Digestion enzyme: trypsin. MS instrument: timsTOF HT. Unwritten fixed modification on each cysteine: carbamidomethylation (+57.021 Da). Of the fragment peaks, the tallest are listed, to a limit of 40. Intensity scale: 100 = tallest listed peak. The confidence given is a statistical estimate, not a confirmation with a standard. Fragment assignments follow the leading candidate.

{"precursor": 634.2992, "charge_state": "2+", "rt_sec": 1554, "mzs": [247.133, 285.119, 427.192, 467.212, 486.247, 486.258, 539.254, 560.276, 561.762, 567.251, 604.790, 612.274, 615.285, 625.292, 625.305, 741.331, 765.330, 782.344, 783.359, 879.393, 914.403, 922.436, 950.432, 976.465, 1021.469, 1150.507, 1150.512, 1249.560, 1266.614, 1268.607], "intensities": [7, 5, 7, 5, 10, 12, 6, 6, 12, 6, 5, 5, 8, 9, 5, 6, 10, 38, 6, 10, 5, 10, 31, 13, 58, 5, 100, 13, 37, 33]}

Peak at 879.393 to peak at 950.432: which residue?
Observed 71.039, residue mass 71.037, matched to alanine (A).

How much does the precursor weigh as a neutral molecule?
The m/z less the proton mass (1.00728), all multiplied by 2, is 1266.584 Da.

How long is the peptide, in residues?
A total of 12 residues.

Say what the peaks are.
| m/z | ion |
|---|---|
| 247.133 | y2 +EV |
| 486.258 | y5 +PAA |
| 539.254 | b5 |
| 782.344 | b7 +NE |
| 879.393 | b8 +P |
| 950.432 | b9 +A |
| 1021.469 | b10 +A |
| 1150.512 | b11 +E |
| 467.212 | b9-17(2+) |
| 567.251 | b11-17(2+) |
| 922.436 | a9 |
| 625.292 | p-18(2+) |

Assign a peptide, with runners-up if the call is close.
KSGHENEPAAEV
Reliability: confident
Not ruled out: none close

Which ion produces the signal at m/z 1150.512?
It is b11 at m/z 1150.512: the first 11 residues (KSGHENEPAAE), charge 1+.

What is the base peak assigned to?
m/z 1150.512 is assigned as b11, that is, the first 11 residues (KSGHENEPAAE), charge 1+.

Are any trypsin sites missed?
The count is 1, after K1.